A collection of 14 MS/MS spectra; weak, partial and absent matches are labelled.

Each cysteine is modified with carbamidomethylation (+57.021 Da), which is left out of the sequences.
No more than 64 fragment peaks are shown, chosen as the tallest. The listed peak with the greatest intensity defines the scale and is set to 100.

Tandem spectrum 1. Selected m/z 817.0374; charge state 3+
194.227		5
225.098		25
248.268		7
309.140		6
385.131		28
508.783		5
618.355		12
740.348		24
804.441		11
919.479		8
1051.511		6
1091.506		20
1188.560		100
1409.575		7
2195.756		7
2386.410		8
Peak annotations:
| m/z | ion |
|---|---|
| 618.355 | y6+ |
| 804.441 | y7+ |
| 919.479 | y8+ |
| 1091.506 | y10+ |
| 1188.560 | y11+ |
| 740.348 | b7+ |
First choice: SPTPDELPTCYPGDDWSGVSLR (prob. 0.90)
Monoisotopic mass: 2448.0904 Da
Mass error: +0.0 ppm
Protein: Heparan-sulfate 6-O-sulfotransferase 3 (HS6ST3, Q8IZP7)
Neutral mass: 2448.090 Da

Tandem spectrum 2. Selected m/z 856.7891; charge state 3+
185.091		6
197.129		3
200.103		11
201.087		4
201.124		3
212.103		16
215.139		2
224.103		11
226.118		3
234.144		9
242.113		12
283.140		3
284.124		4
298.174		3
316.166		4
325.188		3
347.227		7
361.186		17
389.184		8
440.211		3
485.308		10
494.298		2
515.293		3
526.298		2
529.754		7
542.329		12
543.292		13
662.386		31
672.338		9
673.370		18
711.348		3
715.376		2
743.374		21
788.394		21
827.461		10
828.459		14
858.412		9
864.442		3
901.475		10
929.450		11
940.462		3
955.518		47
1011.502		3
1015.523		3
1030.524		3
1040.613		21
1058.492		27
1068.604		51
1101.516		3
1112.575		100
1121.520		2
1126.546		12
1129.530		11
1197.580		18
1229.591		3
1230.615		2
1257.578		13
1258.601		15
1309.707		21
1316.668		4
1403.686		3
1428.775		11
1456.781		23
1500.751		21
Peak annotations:
| m/z | ion |
|---|---|
| 485.308 | y4+ |
| 542.329 | y5+ |
| 673.370 | y6+ |
| 788.394 | y7+ |
| 901.475 | y8+ |
| 1015.523 | y9+ |
| 1112.575 | y10+ |
| 1316.668 | y12+ |
| 1403.686 | y13+ |
| 1500.751 | y14+ |
| 215.139 | b2+ |
| 827.461 | b7+ |
| 955.518 | b8+ |
| 1068.604 | b9+ |
| 1309.707 | b12+ |
| 1456.781 | b13+ |
| 197.129 | b2-H2O+ |
| 1040.613 | a9+ |
| 1428.775 | a13+ |
| 185.091 | int(PS) |
| 201.124 | int(TV) |
| 212.103 | int(PN) |
| 224.103 | int(PSG-H2O) |
| 226.118 | int(PQ) |
| 242.113 | int(PSG) |
| 283.140 | int(GPQ) |
| 298.174 | int(LPS) |
| 325.188 | int(PNI) |
| 389.184 | int(PSGF) |
| 440.211 | int(PNID) |
First choice: LTVLREDQLPSGFPNIDMGPQLK (prob. 0.99)
Monoisotopic mass: 2567.3418 Da
Mass error: +1.4 ppm
Protein: Receptor-type tyrosine-protein phosphatase S (PTPRS, Q13332)
Neutral mass: 2567.345 Da

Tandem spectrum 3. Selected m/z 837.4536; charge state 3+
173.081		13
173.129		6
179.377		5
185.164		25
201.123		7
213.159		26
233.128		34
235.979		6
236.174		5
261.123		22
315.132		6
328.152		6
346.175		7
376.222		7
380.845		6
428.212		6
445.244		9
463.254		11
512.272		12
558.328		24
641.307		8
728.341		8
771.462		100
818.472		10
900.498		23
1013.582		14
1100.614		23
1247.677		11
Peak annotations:
| m/z | ion |
|---|---|
| 771.462 | y7+ |
| 900.498 | y8+ |
| 1013.582 | y9+ |
| 1247.677 | y11+ |
| 213.159 | b2+ |
| 376.222 | b3+ |
| 463.254 | b4+ |
| 818.472 | b7+ |
| 1100.614 | b10+ |
| 445.244 | b4-H2O+ |
| 558.328 | b5-H2O+ |
| 185.164 | a2+ |
| 173.129 | int(SI-CO) |
| 201.123 | int(SI) |
| 233.128 | int(PY-CO) |
| 261.123 | int(PY) |
| 328.152 | int(PET) |
| 428.212 | int(LEGQ) |
| 512.272 | int(PETAI) |
First choice: LVYSILEGQPYFSIEPETAIIK (prob. 0.90)
Monoisotopic mass: 2509.3356 Da
Mass error: +1.3 ppm
Protein: Cadherin-8 (CDH8, P55286)
Neutral mass: 2509.339 Da

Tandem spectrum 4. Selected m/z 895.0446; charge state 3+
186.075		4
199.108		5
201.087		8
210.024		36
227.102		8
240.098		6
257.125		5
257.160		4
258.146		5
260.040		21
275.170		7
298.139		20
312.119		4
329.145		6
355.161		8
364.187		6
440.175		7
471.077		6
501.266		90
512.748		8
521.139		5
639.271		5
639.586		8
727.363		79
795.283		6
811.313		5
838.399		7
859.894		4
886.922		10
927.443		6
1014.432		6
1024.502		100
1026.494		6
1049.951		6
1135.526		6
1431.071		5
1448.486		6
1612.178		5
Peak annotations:
| m/z | ion |
|---|---|
| 275.170 | y2+ |
| 501.266 | y4+ |
| 727.363 | y6+ |
| 364.187 | y6++ |
| 927.443 | y8+ |
| 1024.502 | y9+ |
| 512.748 | y9++ |
| 201.087 | b2+ |
| 257.160 | y2-H2O+ |
| 258.146 | y2-NH3+ |
| 838.399 | y7-H2O+ |
| 1135.526 | y10-NH3+ |
| 312.119 | b3-H2O+ |
| 440.175 | b4-H2O+ |
| 639.271 | b6-H2O+ |
| 199.108 | int(EP-CO) |
| 227.102 | int(EP) |
| 257.125 | int(QQ) |
| 298.139 | int(PAE) |
| 329.145 | int(AEQ) |
| 355.161 | int(PEQ) |
First choice: EAEQQACSHGCWSQPAEPEPEQK (prob. 0.90)
Monoisotopic mass: 2682.1075 Da
Mass error: +1.7 ppm
Protein: Transmembrane protein 59-like (TMEM59L, Q9UK28)
Neutral mass: 2682.112 Da

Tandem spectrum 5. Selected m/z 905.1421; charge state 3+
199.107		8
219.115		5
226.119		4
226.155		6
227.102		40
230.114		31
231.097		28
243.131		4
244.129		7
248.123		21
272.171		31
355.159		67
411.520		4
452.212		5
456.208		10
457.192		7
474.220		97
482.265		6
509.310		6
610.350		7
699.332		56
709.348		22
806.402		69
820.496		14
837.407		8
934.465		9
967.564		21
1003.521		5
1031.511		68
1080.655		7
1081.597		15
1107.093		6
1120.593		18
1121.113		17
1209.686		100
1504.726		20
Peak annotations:
| m/z | ion |
|---|---|
| 248.123 | y2+ |
| 474.220 | y4+ |
| 699.332 | y7+ |
| 1504.726 | y15+ |
| 226.155 | b2+ |
| 509.310 | b5+ |
| 610.350 | b6+ |
| 820.496 | b8+ |
| 967.564 | b9+ |
| 1080.655 | b10+ |
| 1209.686 | b11+ |
| 1120.593 | b22++ |
| 230.114 | y2-H2O+ |
| 231.097 | y2-NH3+ |
| 456.208 | y4-H2O+ |
| 457.192 | y4-NH3+ |
| 199.107 | int(TP) |
| 226.119 | int(GAP) |
| 227.102 | int(EP) |
| 355.159 | int(PEQ) |
| 452.212 | int(PGAPE) |
| 482.265 | int(PPSVT) |
First choice: KPPSVTPIFLEPPPKEEGAPGAPEQT (prob. 0.90)
Monoisotopic mass: 2712.4010 Da
Mass error: +1.3 ppm
Protein: Protein O-linked-mannose beta-1,2-N-acetylglucosaminyltransferase 1 (POMGNT1, Q8WZA1)
Neutral mass: 2712.404 Da

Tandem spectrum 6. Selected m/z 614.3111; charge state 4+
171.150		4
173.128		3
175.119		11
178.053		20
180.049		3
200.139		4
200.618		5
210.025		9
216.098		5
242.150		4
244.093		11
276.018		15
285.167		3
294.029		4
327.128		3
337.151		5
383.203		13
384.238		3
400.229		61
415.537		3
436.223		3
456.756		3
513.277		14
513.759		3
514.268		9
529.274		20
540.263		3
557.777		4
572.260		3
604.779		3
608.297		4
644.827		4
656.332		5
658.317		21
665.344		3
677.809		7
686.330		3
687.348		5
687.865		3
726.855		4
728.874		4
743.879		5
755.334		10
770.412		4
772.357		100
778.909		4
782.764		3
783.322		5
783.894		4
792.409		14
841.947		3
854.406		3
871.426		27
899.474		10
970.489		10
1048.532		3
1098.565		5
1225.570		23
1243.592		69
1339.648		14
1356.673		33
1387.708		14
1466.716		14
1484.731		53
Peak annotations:
| m/z | ion |
|---|---|
| 175.119 | y1+ |
| 400.229 | y3+ |
| 200.618 | y3++ |
| 529.274 | y4+ |
| 658.317 | y5+ |
| 772.357 | y6+ |
| 871.426 | y7+ |
| 970.489 | y8+ |
| 1098.565 | y9+ |
| 285.167 | b2+ |
| 384.238 | b3+ |
| 513.277 | b4+ |
| 770.412 | b6+ |
| 557.777 | b9++ |
| 1243.592 | b10+ |
| 1356.673 | b11+ |
| 1484.731 | b12+ |
| 792.409 | b13++ |
| 841.947 | b14++ |
| 383.203 | y3-NH3+ |
| 755.334 | y6-NH3+ |
| 854.406 | y7-NH3+ |
| 1225.570 | b10-H2O+ |
| 1339.648 | b11-NH3+ |
| 1466.716 | b12-H2O+ |
| 783.894 | b13-NH3++ |
| 216.098 | int(TN) |
| 242.150 | int(IQ) |
| 244.093 | int(NE) |
First choice: RQVEKEETNEIQVVNEEPQR (prob. 0.99)
Monoisotopic mass: 2453.2146 Da
Mass error: +0.3 ppm
Protein: Golgi membrane protein 1 (GOLM1, Q8NBJ4)
Neutral mass: 2453.215 Da

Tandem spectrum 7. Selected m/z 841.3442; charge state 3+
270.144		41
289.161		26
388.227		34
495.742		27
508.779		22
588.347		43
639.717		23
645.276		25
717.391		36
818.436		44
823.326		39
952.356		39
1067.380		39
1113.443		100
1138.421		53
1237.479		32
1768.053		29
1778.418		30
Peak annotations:
| m/z | ion |
|---|---|
| 717.391 | y6+ |
| 1138.421 | b10+ |
First choice: EDDPSYEQSSGEDDGGHVEKGER (prob. 0.60)
Neutral mass: 2521.011 Da

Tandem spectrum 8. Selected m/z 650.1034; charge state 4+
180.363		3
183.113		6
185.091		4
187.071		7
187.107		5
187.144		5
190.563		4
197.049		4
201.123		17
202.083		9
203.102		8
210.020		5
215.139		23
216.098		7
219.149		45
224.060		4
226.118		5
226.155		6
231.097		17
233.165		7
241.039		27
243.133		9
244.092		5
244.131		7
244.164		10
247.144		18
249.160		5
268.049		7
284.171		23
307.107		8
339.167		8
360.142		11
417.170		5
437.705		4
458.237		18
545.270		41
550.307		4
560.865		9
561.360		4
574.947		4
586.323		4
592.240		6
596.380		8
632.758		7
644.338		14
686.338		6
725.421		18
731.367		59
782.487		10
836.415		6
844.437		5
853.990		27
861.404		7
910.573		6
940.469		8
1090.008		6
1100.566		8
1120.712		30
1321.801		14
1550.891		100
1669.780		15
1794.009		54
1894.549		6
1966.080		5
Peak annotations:
| m/z | ion |
|---|---|
| 284.171 | y2+ |
| 782.487 | y7+ |
| 910.573 | y8+ |
| 1120.712 | y10+ |
| 560.865 | y10++ |
| 596.380 | y11++ |
| 725.421 | y13++ |
| 1550.891 | y14+ |
| 853.990 | y16++ |
| 1794.009 | y17+ |
| 247.144 | b2+ |
| 1669.780 | b17-H2O+ |
| 219.149 | a2+ |
| 183.113 | int(LS-H2O) |
| 187.071 | int(AD) |
| 201.123 | int(LS) |
| 202.083 | int(SN) |
| 203.102 | int(TE-CO) |
| 231.097 | int(TE) |
| 244.092 | int(GAD) |
| 360.142 | int(TEE) |
First choice: VFSNGADLSGVTEEAPLKLSKAVHK (prob. 0.90)
Monoisotopic mass: 2596.3861 Da
Mass error: -0.6 ppm
Protein: Alpha-1-antitrypsin (SERPINA1, P01009)
Neutral mass: 2596.384 Da

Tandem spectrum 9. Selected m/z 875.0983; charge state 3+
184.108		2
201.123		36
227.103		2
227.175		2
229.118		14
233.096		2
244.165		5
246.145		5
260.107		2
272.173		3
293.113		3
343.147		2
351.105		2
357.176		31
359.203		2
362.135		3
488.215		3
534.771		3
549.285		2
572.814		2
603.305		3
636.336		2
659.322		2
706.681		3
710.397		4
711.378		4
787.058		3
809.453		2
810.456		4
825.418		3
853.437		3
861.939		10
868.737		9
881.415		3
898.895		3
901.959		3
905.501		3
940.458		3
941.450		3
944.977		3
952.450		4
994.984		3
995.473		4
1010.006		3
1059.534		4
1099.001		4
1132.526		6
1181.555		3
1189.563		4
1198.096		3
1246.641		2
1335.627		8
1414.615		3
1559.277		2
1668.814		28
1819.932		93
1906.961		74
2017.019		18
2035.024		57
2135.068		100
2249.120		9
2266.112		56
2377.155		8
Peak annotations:
| m/z | ion |
|---|---|
| 549.285 | y4+ |
| 905.501 | y7+ |
| 861.939 | y16++ |
| 1819.932 | y17+ |
| 1906.961 | y18+ |
| 2035.024 | y19+ |
| 1198.096 | y22++ |
| 229.118 | b2+ |
| 357.176 | b3+ |
| 488.215 | b4+ |
| 1059.534 | y9-H2O+ |
| 1246.641 | y11-NH3+ |
| 659.322 | y12-NH3++ |
| 853.437 | y16-NH3++ |
| 901.959 | y17-NH3++ |
| 944.977 | y18-H2O++ |
| 2017.019 | y19-H2O+ |
| 2249.120 | y21-H2O+ |
| 2377.155 | y22-H2O+ |
| 1189.563 | y22-NH3++ |
| 201.123 | a2+ |
| 233.096 | int(MT) |
| 260.107 | int(QM) |
First choice: DIQMTQSPSTLSASVGDRVTITCR (prob. 0.90)
Monoisotopic mass: 2622.2742 Da
Mass error: -0.4 ppm
Neutral mass: 2622.273 Da

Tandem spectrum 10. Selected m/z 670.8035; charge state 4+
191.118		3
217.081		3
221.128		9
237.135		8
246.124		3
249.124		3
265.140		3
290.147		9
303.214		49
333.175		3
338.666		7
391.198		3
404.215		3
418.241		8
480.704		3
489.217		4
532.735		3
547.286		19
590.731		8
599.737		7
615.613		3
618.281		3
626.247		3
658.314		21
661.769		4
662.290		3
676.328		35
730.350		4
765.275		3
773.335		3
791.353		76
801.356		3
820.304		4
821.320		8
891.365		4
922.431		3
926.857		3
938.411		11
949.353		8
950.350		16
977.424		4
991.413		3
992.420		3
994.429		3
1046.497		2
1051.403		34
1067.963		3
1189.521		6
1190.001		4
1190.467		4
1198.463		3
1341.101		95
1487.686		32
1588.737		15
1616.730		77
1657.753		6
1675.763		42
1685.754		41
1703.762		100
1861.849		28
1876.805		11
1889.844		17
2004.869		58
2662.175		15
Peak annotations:
| m/z | ion |
|---|---|
| 303.214 | y2+ |
| 418.241 | y3+ |
| 547.286 | y4+ |
| 676.328 | y5+ |
| 338.666 | y5++ |
| 791.353 | y6+ |
| 977.424 | y7+ |
| 489.217 | y7++ |
| 532.735 | y8++ |
| 1046.497 | b9+ |
| 1487.686 | b13+ |
| 1616.730 | b14+ |
| 1703.762 | b15+ |
| 1889.844 | b16+ |
| 2004.869 | b17+ |
| 265.140 | y4-H2O++ |
| 658.314 | y5-H2O+ |
| 773.335 | y6-H2O+ |
| 480.704 | y7-NH3++ |
| 1685.754 | b15-H2O+ |
| 994.429 | b17-NH3++ |
| 1588.737 | a14+ |
| 1675.763 | a15+ |
| 1861.849 | a16+ |
| 217.081 | int(SE) |
First choice: GSEEYRAPRPQSEESWDEEDKR (prob. 0.90)
Monoisotopic mass: 2679.1797 Da
Mass error: +1.9 ppm
Protein: Secretogranin-1 (CHGB, P05060)
Neutral mass: 2679.185 Da

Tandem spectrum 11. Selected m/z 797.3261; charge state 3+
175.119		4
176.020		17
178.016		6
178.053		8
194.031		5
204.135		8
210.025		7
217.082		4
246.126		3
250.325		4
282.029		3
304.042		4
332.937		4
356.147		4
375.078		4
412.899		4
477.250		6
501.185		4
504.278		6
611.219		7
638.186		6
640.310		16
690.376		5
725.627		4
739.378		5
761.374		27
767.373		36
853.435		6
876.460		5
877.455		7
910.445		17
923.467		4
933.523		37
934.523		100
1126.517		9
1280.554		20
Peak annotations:
| m/z | ion |
|---|---|
| 477.250 | y4+ |
| 640.310 | y5+ |
| 739.378 | y6+ |
| 853.435 | y7+ |
| 910.445 | y8+ |
| 1126.517 | y10+ |
| 611.219 | b5-NH3+ |
First choice: QPNQCTQCSCSEGNVYCGLK (prob. 0.90)
Monoisotopic mass: 2388.9555 Da
Mass error: +0.4 ppm
Protein: Chordin-like protein 1 (CHRDL1, Q9BU40)
Neutral mass: 2388.956 Da

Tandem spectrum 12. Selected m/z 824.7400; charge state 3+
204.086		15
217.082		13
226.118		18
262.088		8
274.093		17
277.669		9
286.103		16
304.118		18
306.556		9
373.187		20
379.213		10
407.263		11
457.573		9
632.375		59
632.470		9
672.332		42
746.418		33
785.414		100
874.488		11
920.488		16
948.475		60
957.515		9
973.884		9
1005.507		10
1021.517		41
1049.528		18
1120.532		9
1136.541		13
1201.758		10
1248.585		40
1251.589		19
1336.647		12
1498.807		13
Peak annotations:
| m/z | ion |
|---|---|
| 407.263 | y3+ |
| 632.375 | y5+ |
| 746.418 | y6+ |
| 874.488 | y7+ |
| 1021.517 | y8+ |
| 1336.647 | y11+ |
| 672.332 | b6+ |
| 785.414 | b7+ |
| 948.475 | b8+ |
| 1049.528 | b9+ |
| 1136.541 | b10+ |
| 1251.589 | b11+ |
| 957.515 | y8-CH4SO+ |
| 920.488 | a8+ |
| 217.082 | int(ES) |
| 226.118 | int(PQ) |
| 373.187 | int(PQF) |
First choice: IRGESELYTSDTVM[Oxidation]QNPQFIK (prob. 0.99)
Monoisotopic mass: 2471.2002 Da
Mass error: -0.8 ppm
Protein: Semaphorin-7A (SEMA7A, O75326)
Neutral mass: 2471.198 Da

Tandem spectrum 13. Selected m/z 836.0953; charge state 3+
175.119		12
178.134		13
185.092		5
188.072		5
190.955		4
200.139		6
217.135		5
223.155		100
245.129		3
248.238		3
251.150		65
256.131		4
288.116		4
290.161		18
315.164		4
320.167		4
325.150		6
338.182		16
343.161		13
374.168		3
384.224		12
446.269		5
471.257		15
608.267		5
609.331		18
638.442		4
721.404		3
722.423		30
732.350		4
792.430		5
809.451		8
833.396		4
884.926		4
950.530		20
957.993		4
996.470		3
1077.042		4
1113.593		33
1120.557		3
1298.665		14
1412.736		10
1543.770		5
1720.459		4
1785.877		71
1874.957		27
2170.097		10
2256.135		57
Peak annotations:
| m/z | ion |
|---|---|
| 175.119 | y1+ |
| 446.269 | y4+ |
| 609.331 | y5+ |
| 722.423 | y6+ |
| 950.530 | y8+ |
| 1113.593 | y9+ |
| 1298.665 | y11+ |
| 1412.736 | y12+ |
| 1785.877 | y15+ |
| 2256.135 | y20+ |
| 251.150 | b2+ |
| 338.182 | b3+ |
| 721.404 | b7+ |
| 884.926 | y15-NH3++ |
| 320.167 | b3-H2O+ |
| 223.155 | a2+ |
| 185.092 | int(SP) |
| 200.139 | int(AK) |
| 217.135 | int(PF-CO) |
| 245.129 | int(PF) |
| 256.131 | int(PSA) |
| 343.161 | int(SPSA) |
| 374.168 | int(PFE) |
| 384.224 | int(PSAK) |
First choice: HISPSAKPFENGQYLDIYGITR (prob. 0.99)
Monoisotopic mass: 2505.2652 Da
Mass error: -0.5 ppm
Protein: Neuronal growth regulator 1 (NEGR1, Q7Z3B1)
Neutral mass: 2505.264 Da

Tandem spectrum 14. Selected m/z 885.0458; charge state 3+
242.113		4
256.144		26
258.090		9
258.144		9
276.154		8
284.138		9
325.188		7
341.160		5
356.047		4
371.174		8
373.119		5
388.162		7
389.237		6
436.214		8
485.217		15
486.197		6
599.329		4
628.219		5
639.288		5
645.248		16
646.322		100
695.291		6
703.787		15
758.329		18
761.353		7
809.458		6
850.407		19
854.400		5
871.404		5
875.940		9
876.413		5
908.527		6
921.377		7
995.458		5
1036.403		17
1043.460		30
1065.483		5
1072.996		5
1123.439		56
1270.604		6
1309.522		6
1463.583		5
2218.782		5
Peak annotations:
| m/z | ion |
|---|---|
| 276.154 | y2+ |
| 389.237 | y3+ |
| 646.322 | y5+ |
| 761.353 | y6+ |
| 921.377 | y7+ |
| 1036.403 | y8+ |
| 1123.439 | y9+ |
| 1309.522 | y10+ |
| 703.787 | y11++ |
| 1463.583 | y12+ |
| 258.090 | b2+ |
| 371.174 | b3+ |
| 485.217 | b4+ |
| 645.248 | b5+ |
| 758.329 | b6+ |
| 871.404 | b7+ |
| 1043.460 | b9+ |
| 258.144 | y2-H2O+ |
| 628.219 | b5-NH3+ |
| 256.144 | int(PW-CO) |
| 284.138 | int(PW) |
| 325.188 | int(PIN) |
| 341.160 | int(GPW) |
| 373.119 | int(CDP) |
| 388.162 | int(INC) |
| 486.197 | int(PWSD) |
First choice: CPINCLLGDFGPWSDCDPCIEK (prob. 0.99)
Monoisotopic mass: 2652.1117 Da
Mass error: +1.5 ppm
Protein: Complement component C6 (C6, P13671)
Neutral mass: 2652.116 Da

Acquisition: The sample was taken from Homo sapiens. Protease for the digest: trypsin. Source instrument: Q Exactive. These are deconvoluted peaks, so an ion of higher charge, the precursor included, can appear at its 1+ m/z.